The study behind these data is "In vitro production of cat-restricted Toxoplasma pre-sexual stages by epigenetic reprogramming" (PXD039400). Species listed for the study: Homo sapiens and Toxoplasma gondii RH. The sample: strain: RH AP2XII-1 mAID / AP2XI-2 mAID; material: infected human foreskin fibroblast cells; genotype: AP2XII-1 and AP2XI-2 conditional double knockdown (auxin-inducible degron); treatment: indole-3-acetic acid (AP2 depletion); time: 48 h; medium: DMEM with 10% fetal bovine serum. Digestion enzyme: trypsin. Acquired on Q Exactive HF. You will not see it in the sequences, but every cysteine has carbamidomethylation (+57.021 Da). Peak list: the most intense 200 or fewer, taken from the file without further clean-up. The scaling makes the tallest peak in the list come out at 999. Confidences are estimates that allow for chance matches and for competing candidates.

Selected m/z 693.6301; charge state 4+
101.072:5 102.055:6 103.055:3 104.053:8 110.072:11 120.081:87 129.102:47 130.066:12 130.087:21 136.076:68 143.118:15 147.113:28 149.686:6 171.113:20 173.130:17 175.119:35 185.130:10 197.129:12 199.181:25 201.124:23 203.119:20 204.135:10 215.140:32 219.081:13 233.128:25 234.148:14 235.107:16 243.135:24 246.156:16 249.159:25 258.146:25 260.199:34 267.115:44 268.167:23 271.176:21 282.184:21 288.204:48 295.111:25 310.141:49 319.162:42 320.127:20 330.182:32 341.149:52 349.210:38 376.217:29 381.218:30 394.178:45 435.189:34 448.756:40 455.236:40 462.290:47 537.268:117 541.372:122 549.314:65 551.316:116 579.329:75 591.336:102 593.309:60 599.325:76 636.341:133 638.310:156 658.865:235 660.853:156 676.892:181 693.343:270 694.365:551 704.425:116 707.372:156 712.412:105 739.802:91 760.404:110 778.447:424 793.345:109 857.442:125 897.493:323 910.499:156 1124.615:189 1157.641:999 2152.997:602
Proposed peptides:
1) KLPPDVQVALFSATM[Oxidation]PQDILELTTK | 90%
PTMs: oxidation on M15; Elemental formula: C125H207N29O39S; Calculated mass: 2770.4827 Da; Precursor error: +3.1 ppm; Bonds covered: 8 of 24; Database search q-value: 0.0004; Species: Toxoplasma gondii; Order not shown by the fragments: K1-D5, V6-Q7, V8-M15, P16-I19
Peak annotations: imm Q at 101.07, imm E at 102.06, imm M at 104.05, imm F at 120.08, y1-H2O at 129.10, y1-NH3 at 130.09, y1 at 147.11, internal PPD at 310.14, internal ATM[Oxidation] at 320.13, internal PQD at 341.15, y3 at 349.21, b7-NH3++ at 381.22, y4 at 462.29, internal PPDVQ at 537.27, b5 at 551.32, y10++ at 579.33, y5 at 591.34, y6 at 704.43, b7 at 778.45, y10 at 1157.64